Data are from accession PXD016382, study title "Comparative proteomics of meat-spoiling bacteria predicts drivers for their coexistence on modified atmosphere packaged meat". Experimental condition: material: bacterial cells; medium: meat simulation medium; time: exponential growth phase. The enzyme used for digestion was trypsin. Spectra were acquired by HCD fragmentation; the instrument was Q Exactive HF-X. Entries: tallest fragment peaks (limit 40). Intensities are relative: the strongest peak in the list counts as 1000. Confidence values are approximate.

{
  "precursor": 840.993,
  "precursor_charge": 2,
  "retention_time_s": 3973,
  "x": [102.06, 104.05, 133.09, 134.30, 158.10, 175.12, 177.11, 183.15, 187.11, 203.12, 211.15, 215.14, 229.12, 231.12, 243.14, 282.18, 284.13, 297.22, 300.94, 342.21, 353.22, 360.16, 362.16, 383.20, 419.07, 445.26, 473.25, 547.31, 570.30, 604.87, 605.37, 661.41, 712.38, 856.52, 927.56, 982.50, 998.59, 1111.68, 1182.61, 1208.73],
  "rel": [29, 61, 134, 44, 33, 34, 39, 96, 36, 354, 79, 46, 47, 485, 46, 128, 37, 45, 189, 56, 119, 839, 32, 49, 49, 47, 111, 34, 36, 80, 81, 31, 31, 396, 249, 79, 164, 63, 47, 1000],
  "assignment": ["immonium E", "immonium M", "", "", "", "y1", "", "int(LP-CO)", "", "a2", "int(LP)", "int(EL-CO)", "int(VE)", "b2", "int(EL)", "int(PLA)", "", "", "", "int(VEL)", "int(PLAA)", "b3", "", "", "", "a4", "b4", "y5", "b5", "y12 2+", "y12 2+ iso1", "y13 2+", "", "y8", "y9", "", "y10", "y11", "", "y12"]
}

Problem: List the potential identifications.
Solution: MVELPLAAPVIMAGIR, 99%